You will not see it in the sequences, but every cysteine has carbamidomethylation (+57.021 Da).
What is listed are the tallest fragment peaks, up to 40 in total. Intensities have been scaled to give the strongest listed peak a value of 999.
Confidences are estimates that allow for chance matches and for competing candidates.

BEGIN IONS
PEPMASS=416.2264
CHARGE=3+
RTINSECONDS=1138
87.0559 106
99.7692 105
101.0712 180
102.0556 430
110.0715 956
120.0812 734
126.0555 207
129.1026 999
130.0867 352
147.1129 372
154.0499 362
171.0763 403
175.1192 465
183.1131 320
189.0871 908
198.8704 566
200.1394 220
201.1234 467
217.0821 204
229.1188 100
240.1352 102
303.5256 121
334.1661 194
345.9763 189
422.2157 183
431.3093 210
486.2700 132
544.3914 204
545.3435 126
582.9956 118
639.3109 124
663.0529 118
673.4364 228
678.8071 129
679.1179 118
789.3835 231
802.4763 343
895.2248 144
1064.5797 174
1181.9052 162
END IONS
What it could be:
#1 SEEVEELKRK, 99%
Modifications: none; Calculated monoisotopic mass: 1245.6565 Da; Error: +0.7 ppm; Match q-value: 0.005; Order taken from the database: S1-E2, E3-V4, K8-R9
Peak labels:
  102.0556 E immonium
  129.1026 y_1-H2O
  130.0867 y_1-NH3
  147.1129 y_1
  189.0871 a_2
  217.0821 b_2
  431.3093 y_3
  544.3914 y_4
  673.4364 y_5
  802.4763 y_6

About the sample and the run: The sample originates from Schistosoma mansoni. Cleaved with trypsin.